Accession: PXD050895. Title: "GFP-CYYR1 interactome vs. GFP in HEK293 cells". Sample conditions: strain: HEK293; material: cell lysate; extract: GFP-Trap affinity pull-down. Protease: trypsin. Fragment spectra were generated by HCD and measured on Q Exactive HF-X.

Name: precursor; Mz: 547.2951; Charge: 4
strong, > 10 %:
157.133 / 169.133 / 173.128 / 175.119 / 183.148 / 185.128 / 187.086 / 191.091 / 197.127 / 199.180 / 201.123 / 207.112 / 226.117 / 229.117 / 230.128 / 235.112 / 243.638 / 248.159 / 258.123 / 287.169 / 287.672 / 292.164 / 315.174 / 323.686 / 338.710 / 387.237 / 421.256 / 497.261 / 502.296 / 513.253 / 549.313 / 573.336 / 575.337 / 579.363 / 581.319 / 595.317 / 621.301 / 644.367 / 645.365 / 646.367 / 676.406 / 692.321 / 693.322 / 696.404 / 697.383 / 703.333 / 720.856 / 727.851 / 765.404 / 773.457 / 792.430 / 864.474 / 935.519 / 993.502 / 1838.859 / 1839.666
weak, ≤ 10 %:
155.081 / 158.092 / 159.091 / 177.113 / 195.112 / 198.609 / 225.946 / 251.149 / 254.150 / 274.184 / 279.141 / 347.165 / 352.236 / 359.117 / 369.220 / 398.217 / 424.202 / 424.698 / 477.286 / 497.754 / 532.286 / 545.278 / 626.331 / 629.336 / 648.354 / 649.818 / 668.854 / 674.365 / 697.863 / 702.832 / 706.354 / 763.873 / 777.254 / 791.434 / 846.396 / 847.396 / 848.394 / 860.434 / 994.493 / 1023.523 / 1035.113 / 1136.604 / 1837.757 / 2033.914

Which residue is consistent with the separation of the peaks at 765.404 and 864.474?
A residue mass of 99.068, that of valine (V), matches the observed gap of 99.070.

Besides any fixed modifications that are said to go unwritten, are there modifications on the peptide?
No, nothing to report.

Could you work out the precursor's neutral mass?
2185.151 Da, from (m/z − 1.00728) × 4.

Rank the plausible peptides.
AWLKEHVEPVFGFPQFVR, 99%

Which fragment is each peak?
y5+ (646.367), y5++ (323.686), y3+ (421.256), y4+ (549.313), b2+ (258.123), y1+ (175.119), a2+ (230.128), y5-NH3++ (315.174), b8++ (497.261), b10++ (595.317), b7+ (864.474), b6+ (765.404), immonium W (159.091), y4-NH3+ (532.286), y2+ (274.184), y1-NH3+ (158.092), y5-NH3+ (629.336), b11++ (668.854)

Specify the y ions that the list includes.
y1, y2, y3, y4 and y5.

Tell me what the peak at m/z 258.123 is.
The signal at m/z 258.123 corresponds to b2+, namely the first 2 residues (AW), charge 1+.